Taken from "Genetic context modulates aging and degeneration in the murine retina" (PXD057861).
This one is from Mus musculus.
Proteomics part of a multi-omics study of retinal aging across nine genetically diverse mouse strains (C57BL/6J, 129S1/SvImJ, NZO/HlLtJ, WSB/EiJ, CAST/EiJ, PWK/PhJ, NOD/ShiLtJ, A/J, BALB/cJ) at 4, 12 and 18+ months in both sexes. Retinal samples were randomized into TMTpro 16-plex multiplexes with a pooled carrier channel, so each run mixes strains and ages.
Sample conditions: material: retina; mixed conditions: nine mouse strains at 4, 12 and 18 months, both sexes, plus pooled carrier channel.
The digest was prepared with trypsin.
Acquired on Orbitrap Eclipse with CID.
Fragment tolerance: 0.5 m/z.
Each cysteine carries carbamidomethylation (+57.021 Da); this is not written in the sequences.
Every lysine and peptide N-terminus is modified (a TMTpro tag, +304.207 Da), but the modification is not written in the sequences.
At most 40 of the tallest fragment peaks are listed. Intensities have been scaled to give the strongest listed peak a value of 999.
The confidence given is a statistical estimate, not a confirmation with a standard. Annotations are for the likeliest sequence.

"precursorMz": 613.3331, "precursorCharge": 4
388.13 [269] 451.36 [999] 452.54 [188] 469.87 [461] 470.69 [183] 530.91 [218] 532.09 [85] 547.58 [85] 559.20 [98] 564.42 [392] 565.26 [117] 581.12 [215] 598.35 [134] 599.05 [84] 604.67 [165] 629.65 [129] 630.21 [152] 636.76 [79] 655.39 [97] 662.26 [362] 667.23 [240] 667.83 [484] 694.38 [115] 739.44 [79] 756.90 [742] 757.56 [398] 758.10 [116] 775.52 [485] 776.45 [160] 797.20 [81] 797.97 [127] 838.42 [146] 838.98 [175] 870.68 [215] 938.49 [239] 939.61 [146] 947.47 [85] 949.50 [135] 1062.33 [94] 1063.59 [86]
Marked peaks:
y(1)	451.36
y(10)^2	756.90
b(5)	775.52
b(6)^2	469.87
y(2)	564.42
b(4)	662.26
b(6)	938.49
b(13)^2	870.68
y(1) isotope	452.54
b(5) isotope	776.45
y(11)^2	838.42
b(6) isotope	939.61
y(2) isotope	565.26
b(12)^2	797.20
b(11)^2	739.44
Match: GGENIYPAELEDFFLK
ID confidence: 0.90
Competing matches: none
PTMs: only the fixed ones
Molecular formula: C102[13C]14H174N20[15N]4O33
Theoretical neutral mass: 2449.3026 Da
Precursor mass error: +0.3 ppm
Backbone bonds with an ion: 8 of 15
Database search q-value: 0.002
Source protein: Medium-chain acyl-CoA ligase ACSF2, mitochondrial (Acsf2, Q8VCW8)
Organism: Mus musculus
Order taken from the database: G1-N4, P7-E11